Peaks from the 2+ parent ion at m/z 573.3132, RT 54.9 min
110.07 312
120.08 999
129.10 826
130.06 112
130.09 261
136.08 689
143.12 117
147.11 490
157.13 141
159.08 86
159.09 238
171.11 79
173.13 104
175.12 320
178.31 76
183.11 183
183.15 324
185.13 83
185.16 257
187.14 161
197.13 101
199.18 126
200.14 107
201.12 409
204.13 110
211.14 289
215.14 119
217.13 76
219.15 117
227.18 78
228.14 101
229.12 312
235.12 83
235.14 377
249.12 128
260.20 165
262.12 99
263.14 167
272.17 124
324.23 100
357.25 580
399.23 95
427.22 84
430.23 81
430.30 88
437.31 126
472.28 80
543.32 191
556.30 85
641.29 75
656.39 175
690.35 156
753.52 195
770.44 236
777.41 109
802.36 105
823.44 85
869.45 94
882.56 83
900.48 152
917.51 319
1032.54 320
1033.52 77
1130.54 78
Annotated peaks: y1+ +K (147.11), y2+ +L (260.20), y3+ +P (357.25), y4+ +D (472.28), y5+ +A (543.32), y6+ +L (656.39), y7+ +N (770.44), y8+ +F (917.51), y9+ +D (1032.54), b2+ +LD (229.12), y1-H2O+ (129.10), y1-NH3+ (130.09), y8-NH3+ (900.48), a2+ (201.12), imm. F (120.08)
ID: LDFNLADPLK - 99%
Formula: C53H84N12O16 | Calculated mass: 1144.6128 Da | Mass error: -0.9 ppm | Bonds covered: 9 of 9 | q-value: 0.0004 | Measured neutral mass: 1144.612 Da

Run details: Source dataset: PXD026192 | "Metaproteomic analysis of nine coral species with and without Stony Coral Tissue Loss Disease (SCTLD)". Recorded for this sample: organism: Pseudodiploria strigosa; material: coral nubbin (tissue with skeleton). The proteins were cleaved with trypsin. Mass spectrometer used: Orbitrap Fusion Lumos.